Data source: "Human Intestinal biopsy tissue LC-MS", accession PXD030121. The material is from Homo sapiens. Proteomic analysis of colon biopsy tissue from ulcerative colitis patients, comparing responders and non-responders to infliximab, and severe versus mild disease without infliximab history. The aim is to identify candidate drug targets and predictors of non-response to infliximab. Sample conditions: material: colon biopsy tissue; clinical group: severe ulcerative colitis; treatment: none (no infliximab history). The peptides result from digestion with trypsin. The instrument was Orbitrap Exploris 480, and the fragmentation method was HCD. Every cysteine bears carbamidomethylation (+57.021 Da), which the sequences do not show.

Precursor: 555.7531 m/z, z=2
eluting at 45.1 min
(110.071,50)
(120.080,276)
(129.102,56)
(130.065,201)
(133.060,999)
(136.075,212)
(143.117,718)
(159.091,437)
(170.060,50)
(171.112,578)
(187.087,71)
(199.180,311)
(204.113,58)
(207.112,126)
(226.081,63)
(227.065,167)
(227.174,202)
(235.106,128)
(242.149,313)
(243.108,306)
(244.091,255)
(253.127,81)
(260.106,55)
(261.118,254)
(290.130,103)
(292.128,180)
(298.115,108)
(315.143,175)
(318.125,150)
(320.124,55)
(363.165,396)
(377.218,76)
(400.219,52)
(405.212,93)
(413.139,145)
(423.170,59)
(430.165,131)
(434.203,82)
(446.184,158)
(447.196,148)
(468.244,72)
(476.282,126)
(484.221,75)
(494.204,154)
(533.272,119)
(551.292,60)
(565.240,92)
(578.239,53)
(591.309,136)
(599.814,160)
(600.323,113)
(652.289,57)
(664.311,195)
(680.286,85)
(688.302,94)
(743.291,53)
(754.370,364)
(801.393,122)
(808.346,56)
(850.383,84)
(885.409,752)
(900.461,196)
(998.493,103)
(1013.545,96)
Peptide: AVAYQMWQN
P(correct): 99%
Molecular formula: C50H71N13O14S
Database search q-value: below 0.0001
Protein's organism: Homo sapiens
Measured neutral mass: 1109.492 Da
Cleavage: one end was not made by the enzyme
Assignments: 133.060 [y1], 136.075 [Y immonium], 143.117 [a2], 159.091 [W immonium], 171.112 [b2], 242.149 [b3], 243.108 [y2-H2O], 244.091 [y2-NH3], 261.118 [y2], 363.165 [AYQ internal], 377.218 [a4], 405.212 [b4], 423.170 [YQM internal], 446.184 [QMW internal], 447.196 [y3], 494.204 [AYQM internal], 533.272 [b5], 578.239 [y4], 664.311 [b6], 850.383 [b7]